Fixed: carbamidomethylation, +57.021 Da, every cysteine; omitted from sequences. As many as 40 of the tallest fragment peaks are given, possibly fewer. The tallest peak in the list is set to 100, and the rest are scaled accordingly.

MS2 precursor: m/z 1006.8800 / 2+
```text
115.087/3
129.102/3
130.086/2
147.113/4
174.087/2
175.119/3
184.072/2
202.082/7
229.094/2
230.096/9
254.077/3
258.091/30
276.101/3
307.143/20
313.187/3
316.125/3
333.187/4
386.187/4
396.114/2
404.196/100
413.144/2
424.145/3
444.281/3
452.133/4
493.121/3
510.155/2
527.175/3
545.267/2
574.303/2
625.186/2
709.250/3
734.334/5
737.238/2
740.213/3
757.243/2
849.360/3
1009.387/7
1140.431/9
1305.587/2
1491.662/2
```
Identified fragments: 147.113 [y1 +K], 307.143 [y2 +C], 404.196 [y3 +P], 574.303 [y5 +GI], 734.334 [y6 +C], 849.360 [y7 +D], 1009.387 [y8 +C], 1140.431 [y9 +M], 202.082 [b2 +NS], 316.125 [b4 +GG], 129.102 [y1-H2O], 130.086 [y1-NH3], 386.187 [y3-H2O], 184.072 [b2-H2O], 413.144 [b5-NH3], 757.243 [b8-NH3], 174.087 [a2], 229.094 [internal NN], 230.096 [internal PC-CO], 258.091 [internal PC]
Candidate: NSGGNNDDVMCDCGIPCK, 0.99
Modified residues: only the fixed ones
Molecular formula: C75H121N25O32S4
Calculated mass: 2011.7492 Da
Cleavages seen: 10 of 17
Source protein: DNA topoisomerase (LOC118264684, A0A9R0CY08)
Protein positions: 928-945
Neutral mass: 2011.745 Da

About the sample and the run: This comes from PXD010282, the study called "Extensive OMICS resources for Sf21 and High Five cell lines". Organisms in this study: Spodoptera frugiperda and Trichoplusia ni. Recorded for this sample: strain: Sf21; material: cells; extract: tryptic peptides, high pH reversed-phase prefractionated; method: MaxQuant Andromeda peak list, HCD FTMS. The proteins had been digested by trypsin. Note that fragments of known charge are reported as if singly charged.